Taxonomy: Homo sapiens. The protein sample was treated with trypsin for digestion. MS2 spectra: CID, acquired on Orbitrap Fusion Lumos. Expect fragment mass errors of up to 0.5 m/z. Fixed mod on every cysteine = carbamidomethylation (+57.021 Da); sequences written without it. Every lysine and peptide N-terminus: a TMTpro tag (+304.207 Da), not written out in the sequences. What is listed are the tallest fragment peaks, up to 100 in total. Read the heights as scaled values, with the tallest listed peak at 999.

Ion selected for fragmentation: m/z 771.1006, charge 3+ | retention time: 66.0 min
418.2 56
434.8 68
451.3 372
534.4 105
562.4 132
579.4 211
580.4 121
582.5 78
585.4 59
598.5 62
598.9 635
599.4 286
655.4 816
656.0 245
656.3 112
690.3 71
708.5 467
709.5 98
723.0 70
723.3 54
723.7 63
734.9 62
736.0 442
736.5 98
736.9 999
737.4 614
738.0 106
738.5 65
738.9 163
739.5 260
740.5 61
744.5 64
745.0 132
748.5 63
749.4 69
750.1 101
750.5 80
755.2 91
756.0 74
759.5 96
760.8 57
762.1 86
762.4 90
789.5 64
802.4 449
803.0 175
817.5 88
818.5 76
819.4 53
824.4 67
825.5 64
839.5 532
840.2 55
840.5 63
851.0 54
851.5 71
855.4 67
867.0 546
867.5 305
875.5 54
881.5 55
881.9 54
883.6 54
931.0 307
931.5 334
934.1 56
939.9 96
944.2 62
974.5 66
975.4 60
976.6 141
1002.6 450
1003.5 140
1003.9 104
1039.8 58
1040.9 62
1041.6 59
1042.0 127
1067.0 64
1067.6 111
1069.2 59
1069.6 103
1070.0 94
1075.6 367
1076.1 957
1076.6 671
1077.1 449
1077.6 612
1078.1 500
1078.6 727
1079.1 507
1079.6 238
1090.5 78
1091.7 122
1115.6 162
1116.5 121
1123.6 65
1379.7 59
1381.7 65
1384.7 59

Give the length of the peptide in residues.
11 amino acid residues.

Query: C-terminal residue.
That is lysine (K).

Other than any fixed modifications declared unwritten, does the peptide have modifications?
No modifications to list.

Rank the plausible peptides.
1. KMAQELYMEQK (secure, 99%)

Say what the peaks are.
b2++	434.8
y1	451.3
b4++	534.4
y2-NH3	562.4
y2	579.4
b5++	598.9
b6++	655.4
y3	708.5
y3 13C	709.5
b7++	736.9
b8++	802.4
y4	839.5
b9++	867.0
b10++	931.0
y5	1002.6
y5 13C	1003.5
b4	1067.6
y6	1115.6
y6 13C	1116.5

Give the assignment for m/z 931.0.
m/z 931.0: b10++, the first 10 residues (KMAQELYMEQ), charge 2+.

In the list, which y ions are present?
y1, y2, y3, y4, y5 and y6.

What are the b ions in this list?
b2, b4, b5, b6, b7, b8, b9 and b10.